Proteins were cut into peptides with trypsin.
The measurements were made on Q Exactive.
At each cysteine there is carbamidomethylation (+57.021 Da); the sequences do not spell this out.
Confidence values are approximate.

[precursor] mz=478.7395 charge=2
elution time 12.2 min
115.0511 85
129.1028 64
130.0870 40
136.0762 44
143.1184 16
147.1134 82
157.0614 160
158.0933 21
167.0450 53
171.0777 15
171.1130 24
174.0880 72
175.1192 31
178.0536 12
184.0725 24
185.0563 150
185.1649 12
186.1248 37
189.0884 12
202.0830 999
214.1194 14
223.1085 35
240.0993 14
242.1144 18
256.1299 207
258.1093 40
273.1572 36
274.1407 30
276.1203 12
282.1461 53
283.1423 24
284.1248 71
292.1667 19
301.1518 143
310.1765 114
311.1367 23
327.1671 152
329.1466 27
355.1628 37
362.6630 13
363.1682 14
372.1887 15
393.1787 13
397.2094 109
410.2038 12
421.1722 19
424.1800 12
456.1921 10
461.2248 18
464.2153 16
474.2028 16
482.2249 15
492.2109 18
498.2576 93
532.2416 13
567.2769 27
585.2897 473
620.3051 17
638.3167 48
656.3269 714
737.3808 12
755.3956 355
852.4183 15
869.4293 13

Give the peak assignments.
129.1028 → y1-H2O
130.0870 → y1-NH3
136.0762 → Y immonium
143.1184 → int(VA-CO)
147.1134 → y1
171.0777 → int(ST-H2O)
171.1130 → int(VA)
174.0880 → a2
184.0725 → b2-H2O
185.0563 → b2-NH3
186.1248 → int(NV-CO)
189.0884 → int(ST)
202.0830 → b2
214.1194 → int(NV)
258.1093 → int(STS-H2O)
273.1572 → a3
276.1203 → int(STS)
283.1423 → b3-H2O
284.1248 → b3-NH3
292.1667 → y2-H2O
301.1518 → b3
310.1765 → y2
355.1628 → b4-NH3
372.1887 → b4
397.2094 → y3
498.2576 → y4
567.2769 → y5-H2O
585.2897 → y5
638.3167 → y6-H2O
656.3269 → y6
737.3808 → y7-H2O
755.3956 → y7
852.4183 → y8-NH3

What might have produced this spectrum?
1. SNVASTSYK 99%

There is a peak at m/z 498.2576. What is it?
What appears at m/z 498.2576 is y4, namely the last 4 residues (TSYK), charge 1+.

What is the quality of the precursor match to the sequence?
Referenced to the computed m/z of 478.7378, the error is +3.5 ppm.

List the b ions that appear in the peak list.
b2, b3 and b4.